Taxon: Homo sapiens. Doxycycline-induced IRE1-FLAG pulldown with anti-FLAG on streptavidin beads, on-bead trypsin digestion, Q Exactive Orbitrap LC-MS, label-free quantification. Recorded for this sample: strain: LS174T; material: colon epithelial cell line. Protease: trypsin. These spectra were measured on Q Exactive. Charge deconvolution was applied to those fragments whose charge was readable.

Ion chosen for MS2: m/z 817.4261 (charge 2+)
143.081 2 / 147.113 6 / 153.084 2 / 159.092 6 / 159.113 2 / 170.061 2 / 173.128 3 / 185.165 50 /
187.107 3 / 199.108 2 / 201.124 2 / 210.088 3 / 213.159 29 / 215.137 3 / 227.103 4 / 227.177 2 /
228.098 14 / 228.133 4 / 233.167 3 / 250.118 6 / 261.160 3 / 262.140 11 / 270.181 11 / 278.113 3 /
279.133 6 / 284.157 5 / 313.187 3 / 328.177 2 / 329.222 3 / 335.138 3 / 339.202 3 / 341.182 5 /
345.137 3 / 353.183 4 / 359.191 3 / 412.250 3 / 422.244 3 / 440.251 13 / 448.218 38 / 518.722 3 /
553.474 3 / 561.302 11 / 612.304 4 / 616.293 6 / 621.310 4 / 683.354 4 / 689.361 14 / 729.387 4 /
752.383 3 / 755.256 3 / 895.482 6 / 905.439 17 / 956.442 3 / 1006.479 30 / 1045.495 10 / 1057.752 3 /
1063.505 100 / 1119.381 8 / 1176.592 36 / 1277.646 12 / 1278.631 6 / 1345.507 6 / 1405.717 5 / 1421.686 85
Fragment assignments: 147.113 y1 +K | 262.140 y2 +D | 448.218 y3 +W | 561.302 y4 +I | 689.361 y5 +Q | 905.439 y7 +SE | 1006.479 y8 +T | 1063.505 y9 +G | 1176.592 y10 +L | 1277.646 y11 +T | 1421.686 y13 +GS | 213.159 b2 +LV | 270.181 b3 +G | 1045.495 y9-18 | 339.202 b4-18 | 440.251 b5-18 | 185.165 a2 | 215.137 internal TL | 345.137 internal SEQ | 359.191 internal GSTL | 159.092 imm W
First choice: LVGSTLGTSEQIWDK (confidence 0.99)
Theoretical neutral mass: 1632.8359 Da | Share of listed intensity explained: 75% | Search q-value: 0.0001 | Protein: Dehydrogenase/reductase SDR family member 2, mitochondrial (DHRS2, Q13268) | Residues: 126-140 | Species: Homo sapiens | Precursor neutral mass: 1632.838 Da | Cleavage: one end was not made by the enzyme